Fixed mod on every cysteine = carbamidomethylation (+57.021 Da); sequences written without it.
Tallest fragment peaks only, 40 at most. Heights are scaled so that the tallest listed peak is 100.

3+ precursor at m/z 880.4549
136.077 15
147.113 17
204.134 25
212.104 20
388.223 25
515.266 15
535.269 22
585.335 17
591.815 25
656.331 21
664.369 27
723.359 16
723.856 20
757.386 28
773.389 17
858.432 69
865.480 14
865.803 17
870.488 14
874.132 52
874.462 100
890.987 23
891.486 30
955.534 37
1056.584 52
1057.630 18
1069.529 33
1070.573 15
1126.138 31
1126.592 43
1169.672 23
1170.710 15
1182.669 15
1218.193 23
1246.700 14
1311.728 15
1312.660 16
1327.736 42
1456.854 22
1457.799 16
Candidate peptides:
- GSRVDIETPNLEGTLTGPRLGSPSGK with an M+1 precursor (90%)
Molecular formula: C111H188N34O40
Calculated mass: 2637.3722 Da
Matched intensity: 66%
Bonds covered: 12 of 25
Source protein: Neuroblast differentiation-associated protein AHNAK (AHNAK, Q09666)
Protein positions: 538-563
Organism: Homo sapiens
Precursor neutral mass: 2638.343 Da (M+1 peak)
Peak annotations:
- precursor-NH3(3+), 874.462
- b8, 858.432
- y11, 1056.584
- precursor-H2O(3+), 874.132
- y14, 1327.736
- y10, 955.534
- b10, 1069.529
- y18(2+)+i, 891.486
- b7, 757.386
- y14(2+), 664.369
- b11(2+), 591.815
- y4, 388.223
- y2, 204.134
- y12, 1169.672
- y18(2+), 890.987
- b10(2+), 535.269
- b12(2+), 656.331
- internal PN, 212.104
- y1, 147.113
- y12(2+), 585.335
- b5, 515.266

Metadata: Material from Homo sapiens was analysed. Digestion of the proteins employed trypsin. The technique used to fragment the peptides was HCD.